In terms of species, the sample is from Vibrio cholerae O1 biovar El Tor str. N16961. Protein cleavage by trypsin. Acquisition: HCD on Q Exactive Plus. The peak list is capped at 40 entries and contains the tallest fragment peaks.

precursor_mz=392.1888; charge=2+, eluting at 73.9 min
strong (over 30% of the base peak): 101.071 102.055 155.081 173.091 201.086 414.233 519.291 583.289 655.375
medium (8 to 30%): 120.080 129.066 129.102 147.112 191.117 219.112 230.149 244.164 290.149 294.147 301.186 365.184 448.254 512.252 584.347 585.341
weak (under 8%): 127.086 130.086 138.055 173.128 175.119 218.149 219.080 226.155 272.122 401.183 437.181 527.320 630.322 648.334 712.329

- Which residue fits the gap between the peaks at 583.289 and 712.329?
  For a gap of 129.040, the match is glutamate (E), with residue mass 129.043.

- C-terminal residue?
  Lysine (K).

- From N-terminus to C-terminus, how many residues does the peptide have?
  7 residues long.

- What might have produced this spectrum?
  #1 AEAFAM(ox)K 99%

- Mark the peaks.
  173.091 a2, 519.291 y5-CH4SO, 201.086 b2, 583.289 y5, 102.055 immonium E, 365.184 y3, 120.080 immonium F, 129.102 y1-H2O, 294.147 y2, 147.112 y1, 512.252 y4, 301.186 y3-CH4SO, 448.254 y4-CH4SO, 290.149 int. AFA, 230.149 y2-CH4SO, 130.086 y1-NH3, 648.334 y6-CH4SO, 712.329 y6, 272.122 b3, 437.181 int. AFAM(ox), 401.183 b4-H2O